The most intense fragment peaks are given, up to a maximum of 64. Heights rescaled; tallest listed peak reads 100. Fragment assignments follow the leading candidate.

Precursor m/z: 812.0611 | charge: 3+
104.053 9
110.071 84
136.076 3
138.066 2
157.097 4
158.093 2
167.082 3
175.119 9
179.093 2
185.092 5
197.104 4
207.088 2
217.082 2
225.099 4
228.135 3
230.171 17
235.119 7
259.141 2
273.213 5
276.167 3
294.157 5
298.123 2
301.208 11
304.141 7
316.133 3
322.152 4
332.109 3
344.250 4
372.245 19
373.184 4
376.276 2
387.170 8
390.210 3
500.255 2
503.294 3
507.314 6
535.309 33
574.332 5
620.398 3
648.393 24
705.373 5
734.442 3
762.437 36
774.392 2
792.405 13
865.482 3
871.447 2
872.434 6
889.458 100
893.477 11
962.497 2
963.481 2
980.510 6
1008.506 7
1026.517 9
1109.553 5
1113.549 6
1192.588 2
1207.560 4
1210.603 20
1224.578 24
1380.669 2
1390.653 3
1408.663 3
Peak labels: 175.119 (y1); 276.167 (y2); 390.210 (y3); 503.294 (y4); 574.332 (y5); 705.373 (y6); 792.405 (y7); 889.458 (y8); 1026.517 (y9); 1113.549 (y10); 1210.603 (y11); 301.208 (b1); 372.245 (b2); 535.309 (b3); 648.393 (b4); 762.437 (b5); 893.477 (b6); 980.510 (b7); 1109.553 (b8); 1224.578 (b9); 1408.663 (b11); 158.093 (y1-NH3); 259.141 (y2-NH3); 373.184 (y3-NH3); 774.392 (y7-H2O); 871.447 (y8-H2O); 872.434 (y8-NH3); 1008.506 (y9-H2O); 1192.588 (y11-H2O); 962.497 (b7-H2O); 963.481 (b7-NH3); 1207.560 (b9-NH3); 1390.653 (b11-H2O); 273.213 (a1); 344.250 (a2); 507.314 (a3); 620.398 (a4); 734.442 (a5); 865.482 (a6); 1380.669 (a11); 157.097 (internal PS-CO); 167.082 (internal PS-H2O); 185.092 (internal PS); 197.104 (internal SH-CO); 207.088 (internal SH-H2O); 217.082 (internal SE); 225.099 (internal SH); 228.135 (internal LN); 235.119 (internal HP); 298.123 (internal PSM-H2O); 304.141 (internal PSH-H2O); 316.133 (internal PSM); 322.152 (internal PSH); 332.109 (internal SED); 387.170 (internal PSMA); 500.255 (internal PSMAL); 104.053 (immonium M); 110.071 (immonium H); 136.076 (immonium Y); 230.171 (intact tag)
Rank 1: [TMT6plex]-AAYLNMSEDPSHPSMALNTR (secure, 99%)
Mods: a TMT 6/10/11-plex tag on the N-terminus
Calculated monoisotopic mass: 2433.1620 Da
Precursor error: -0.2 ppm
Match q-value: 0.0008
Protein: Chromodomain-helicase-DNA-binding protein 4 (CHD4, Q14839)
Organism: Homo sapiens
Order not shown by the fragments: none

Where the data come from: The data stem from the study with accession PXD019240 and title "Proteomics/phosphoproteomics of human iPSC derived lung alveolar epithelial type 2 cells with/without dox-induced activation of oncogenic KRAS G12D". The sample derives from Homo sapiens. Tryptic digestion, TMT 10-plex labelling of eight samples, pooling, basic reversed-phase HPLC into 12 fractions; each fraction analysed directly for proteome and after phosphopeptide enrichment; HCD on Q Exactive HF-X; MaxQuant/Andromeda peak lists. The sample: strain: iPSC line with NKX2-1 GFP and SFTPC tdTomato reporters; material: iPSC-derived alveolar epithelial type 2 cells; genotype: doxycycline-inducible KRAS G12D in AAVS1; extract: whole proteome; tmt mix: doxycycline vs vehicle. Proteins were digested with trypsin. MS used: Q Exactive HF-X. Peaks come from MaxQuant's processed lists, in which most multiply charged fragments are given as 1+.